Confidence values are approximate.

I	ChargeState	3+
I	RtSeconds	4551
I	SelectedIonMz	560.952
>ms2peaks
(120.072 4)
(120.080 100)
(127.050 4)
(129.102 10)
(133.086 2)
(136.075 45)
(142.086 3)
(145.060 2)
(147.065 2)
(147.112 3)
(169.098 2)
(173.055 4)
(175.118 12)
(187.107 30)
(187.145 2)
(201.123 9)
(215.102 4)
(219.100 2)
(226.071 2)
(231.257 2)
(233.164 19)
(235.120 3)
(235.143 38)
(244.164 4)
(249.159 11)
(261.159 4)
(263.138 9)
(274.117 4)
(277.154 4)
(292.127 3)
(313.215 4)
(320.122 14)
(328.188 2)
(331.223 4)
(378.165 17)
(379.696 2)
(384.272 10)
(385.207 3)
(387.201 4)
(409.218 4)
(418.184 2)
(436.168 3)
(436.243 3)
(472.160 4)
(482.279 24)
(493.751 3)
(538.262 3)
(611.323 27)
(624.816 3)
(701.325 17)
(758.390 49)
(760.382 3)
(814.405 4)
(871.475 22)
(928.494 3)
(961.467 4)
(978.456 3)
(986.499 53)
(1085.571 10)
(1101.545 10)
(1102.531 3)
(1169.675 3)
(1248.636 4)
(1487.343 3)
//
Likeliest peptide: GDFIYVDIFEGHLR (prob. 99%)
PTMs: none
Monoisotopic mass: 1679.8308 Da
From protein: Chondroitin sulfate proteoglycan 4 (CSPG4, Q6UVK1)
Residues: 248-261
Species: Homo sapiens
Matched peaks: Imm-F at 120.080 | Imm-Y at 136.075 | a2 at 145.060 | b2 at 173.055 | y1 at 175.118 | VD-CO internal at 187.107 | VD internal at 215.102 | FI-CO internal at 233.164 | YV-CO internal at 235.143 | IY-CO internal at 249.159 | FI internal at 261.159 | YV internal at 263.138 | IY internal at 277.154 | a3 at 292.127 | b3 at 320.122 | VDI internal at 328.188 | YVD internal at 378.165 | y6 2+ at 379.696 | y7 2+ at 436.243 | y4 at 482.279 | y8 2+ at 493.751 | y5 at 611.323 | y10 2+ at 624.816 | y6 at 758.390 | y7 at 871.475 | y8 at 986.499 | y9 at 1085.571 | y10 at 1248.636

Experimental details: Origin (species): Homo sapiens. Conditions of this sample: material: urine; method: MStern blot, Q Exactive, 75 min gradient, DDA. Digestion: trypsin. Fragmentation by HCD.